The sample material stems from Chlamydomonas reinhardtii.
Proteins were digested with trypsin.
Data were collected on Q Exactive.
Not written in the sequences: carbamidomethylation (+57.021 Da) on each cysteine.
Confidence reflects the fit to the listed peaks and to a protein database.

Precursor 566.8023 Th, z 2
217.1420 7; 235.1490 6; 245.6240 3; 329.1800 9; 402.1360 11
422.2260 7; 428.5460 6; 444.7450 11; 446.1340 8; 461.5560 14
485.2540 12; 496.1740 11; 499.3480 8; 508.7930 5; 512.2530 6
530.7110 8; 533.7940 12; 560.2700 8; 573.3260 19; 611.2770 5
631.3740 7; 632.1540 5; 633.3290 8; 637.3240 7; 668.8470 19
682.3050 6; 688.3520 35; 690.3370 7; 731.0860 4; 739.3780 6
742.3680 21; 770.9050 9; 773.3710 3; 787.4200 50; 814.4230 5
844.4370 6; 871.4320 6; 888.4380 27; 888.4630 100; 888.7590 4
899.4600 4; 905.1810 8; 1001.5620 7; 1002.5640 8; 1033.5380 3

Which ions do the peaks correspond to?
573.33  y(5)
688.35  y(6)
787.42  y(7)
888.46  y(8)
444.75  y(8)^2+
1001.56  y(9)
560.27  b(5)
871.43  y(8)-17
1002.56  y(9) iso1

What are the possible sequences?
{"MITVDTPDIK": "99%"}